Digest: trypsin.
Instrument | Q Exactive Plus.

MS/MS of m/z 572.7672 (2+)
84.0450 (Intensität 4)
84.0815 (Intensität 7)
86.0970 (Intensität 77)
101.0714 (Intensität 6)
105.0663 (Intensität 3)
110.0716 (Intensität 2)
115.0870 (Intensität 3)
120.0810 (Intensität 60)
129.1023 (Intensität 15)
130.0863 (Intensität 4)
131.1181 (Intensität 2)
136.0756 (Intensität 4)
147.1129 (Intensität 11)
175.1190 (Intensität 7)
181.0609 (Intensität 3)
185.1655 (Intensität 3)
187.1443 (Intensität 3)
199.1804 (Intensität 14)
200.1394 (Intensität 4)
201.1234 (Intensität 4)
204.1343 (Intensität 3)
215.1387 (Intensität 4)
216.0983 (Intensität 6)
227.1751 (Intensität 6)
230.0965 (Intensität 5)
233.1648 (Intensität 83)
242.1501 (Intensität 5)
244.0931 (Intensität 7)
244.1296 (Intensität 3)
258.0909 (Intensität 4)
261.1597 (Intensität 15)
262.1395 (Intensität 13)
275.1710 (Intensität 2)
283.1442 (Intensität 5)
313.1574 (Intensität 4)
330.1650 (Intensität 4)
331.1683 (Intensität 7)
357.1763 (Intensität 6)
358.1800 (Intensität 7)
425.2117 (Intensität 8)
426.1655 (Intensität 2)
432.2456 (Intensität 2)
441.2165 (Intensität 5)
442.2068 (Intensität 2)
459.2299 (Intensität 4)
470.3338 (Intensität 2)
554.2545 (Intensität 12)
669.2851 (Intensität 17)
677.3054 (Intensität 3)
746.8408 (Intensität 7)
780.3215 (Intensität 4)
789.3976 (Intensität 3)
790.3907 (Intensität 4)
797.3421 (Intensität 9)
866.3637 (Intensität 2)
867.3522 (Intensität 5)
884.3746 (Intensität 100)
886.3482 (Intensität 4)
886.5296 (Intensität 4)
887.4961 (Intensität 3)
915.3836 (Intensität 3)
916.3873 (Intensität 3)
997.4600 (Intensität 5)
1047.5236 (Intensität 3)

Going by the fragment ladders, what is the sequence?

In neutral form, the 2+ precursor at m/z 572.7672 has a mass of 1143.520 Da.

y ladder from the C-terminus, baseline water + proton = 19.018:
y1 175.1190: +156.1012 = R
y3 425.2117: +250.0927 = possibly S + Y
y4 554.2545: +129.0428 = E
y5 669.2851: +115.0306 = D
y6 797.3421: +128.0570 = Q
y7 884.3746: +87.0325 = S
y8 997.4600: +113.0854 = L/I
Subtracting the last y ion from MH+: 147.07 = F

What the steps support is FLSQDE<250.0927>R; they leave the rest open. L stands for leucine or isoleucine, which have the same mass.

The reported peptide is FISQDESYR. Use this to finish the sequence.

250.0927 Da is SY, whose residues add up to 250.095.
Its calculated mass is 1143.520 Da, and the precursor gives 1143.520.

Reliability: secure
Assigned peaks:
175.1190  y1 +R
425.2117  y3 +SY
554.2545  y4 +E
669.2851  y5 +D
797.3421  y6 +Q
884.3746  y7 +S
997.4600  y8 +I
261.1597  b2 +FI
780.3215  y6-NH3
866.3637  y7-H2O
867.3522  y7-NH3
233.1648  a2
201.1234  IS internal
216.0983  SQ internal
244.0931  QD internal
84.0450  imm. E-H2O
86.0970  imm. L/I
101.0714  imm. Q
120.0810  imm. F
136.0756  imm. Y